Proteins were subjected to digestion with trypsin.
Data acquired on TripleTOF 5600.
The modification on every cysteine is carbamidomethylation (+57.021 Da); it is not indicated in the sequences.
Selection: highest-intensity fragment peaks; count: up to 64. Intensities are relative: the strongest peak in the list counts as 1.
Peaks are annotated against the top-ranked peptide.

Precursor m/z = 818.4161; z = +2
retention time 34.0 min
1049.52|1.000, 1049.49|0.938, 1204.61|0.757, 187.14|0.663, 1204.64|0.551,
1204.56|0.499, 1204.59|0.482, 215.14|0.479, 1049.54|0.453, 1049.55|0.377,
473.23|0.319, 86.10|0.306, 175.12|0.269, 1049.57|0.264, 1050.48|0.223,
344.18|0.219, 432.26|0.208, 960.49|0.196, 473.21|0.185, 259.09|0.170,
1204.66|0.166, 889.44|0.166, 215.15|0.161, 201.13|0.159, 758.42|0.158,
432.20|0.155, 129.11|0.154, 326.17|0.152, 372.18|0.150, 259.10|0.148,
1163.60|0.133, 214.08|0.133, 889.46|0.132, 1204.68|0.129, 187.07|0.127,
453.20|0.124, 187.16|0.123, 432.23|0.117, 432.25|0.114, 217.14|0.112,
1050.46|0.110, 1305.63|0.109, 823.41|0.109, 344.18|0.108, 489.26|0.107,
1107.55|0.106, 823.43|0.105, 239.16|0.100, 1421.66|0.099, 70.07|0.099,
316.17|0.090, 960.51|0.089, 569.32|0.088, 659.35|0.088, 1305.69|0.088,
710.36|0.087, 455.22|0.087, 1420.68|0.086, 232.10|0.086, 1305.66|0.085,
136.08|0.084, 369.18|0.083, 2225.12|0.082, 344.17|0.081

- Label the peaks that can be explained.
  175.12: y1 | 659.35: y5 | 758.42: y6 | 889.46: y7 | 960.49: y8 | 1107.55: y9 | 1305.66: y11 | 232.10: b3 | 432.20: b5 | 1204.61: b12 | 214.08: b3-18 | 70.07: immonium P | 86.10: immonium L/I

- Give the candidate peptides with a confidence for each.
  SGSVTPFAMVNLQER (prob. 90%)

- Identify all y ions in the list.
  y1, y5, y6, y7, y8, y9 and y11.

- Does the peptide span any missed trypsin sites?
  Zero.

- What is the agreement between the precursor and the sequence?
  The theoretical value, m/z 818.4116, yields a relative error of +5.5 ppm.

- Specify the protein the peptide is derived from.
  Large ribosomal subunit assembly factor BipA (bipA, A0ABM9H7T0), residues 510 to 524.